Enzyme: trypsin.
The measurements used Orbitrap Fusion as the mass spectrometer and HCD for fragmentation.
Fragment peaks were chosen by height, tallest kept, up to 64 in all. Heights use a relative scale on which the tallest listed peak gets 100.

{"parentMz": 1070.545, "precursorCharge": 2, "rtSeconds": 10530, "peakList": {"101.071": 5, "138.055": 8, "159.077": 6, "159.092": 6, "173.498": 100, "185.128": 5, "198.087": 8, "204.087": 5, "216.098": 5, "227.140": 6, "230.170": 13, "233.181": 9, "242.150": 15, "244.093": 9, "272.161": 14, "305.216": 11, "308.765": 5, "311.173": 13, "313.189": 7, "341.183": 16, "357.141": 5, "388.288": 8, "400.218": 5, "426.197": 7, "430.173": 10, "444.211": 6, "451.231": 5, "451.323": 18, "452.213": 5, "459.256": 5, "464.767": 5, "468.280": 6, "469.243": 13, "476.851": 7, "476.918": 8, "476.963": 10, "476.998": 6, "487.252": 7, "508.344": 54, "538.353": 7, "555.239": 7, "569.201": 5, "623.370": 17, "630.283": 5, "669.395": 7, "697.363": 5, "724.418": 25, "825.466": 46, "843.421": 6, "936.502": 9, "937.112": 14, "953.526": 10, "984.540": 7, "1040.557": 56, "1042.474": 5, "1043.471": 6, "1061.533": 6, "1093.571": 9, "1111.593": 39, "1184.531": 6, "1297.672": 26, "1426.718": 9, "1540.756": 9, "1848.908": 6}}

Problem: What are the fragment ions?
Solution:
451.323: y1 +K(tmtpro)
508.344: y2 +G
623.370: y3 +D
724.418: y4 +T
825.466: y5 +T
953.526: y6 +Q
1040.557: y7 +S
1111.593: y8 +A
1297.672: y9 +W
1426.718: y10 +E
1540.756: y11 +N
159.077: b2 +SA
272.161: b3 +L
400.218: b4 +Q
487.252: b5 +S
843.421: b8 +INE
936.502: y6-17
469.243: b5-18
459.256: a5
185.128: internal-AL
198.087: internal-QS-18
216.098: internal-QS
242.150: internal-LQ
244.093: internal-NE
313.189: internal-ALQ
430.173: internal-NEW
444.211: internal-SINE
101.071: immonium Q
159.092: immonium W
305.216: tag ion

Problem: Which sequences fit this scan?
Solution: SALQSINEWASQTTDGK(tmtpro)
P(correct): 99%

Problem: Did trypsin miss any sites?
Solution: None present.

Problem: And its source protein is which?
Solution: Serpin H1 (Serpinh1, P19324), residues 167 to 183.

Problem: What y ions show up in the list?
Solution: y1, y2, y3, y4, y5, y6, y7, y8, y9, y10 and y11.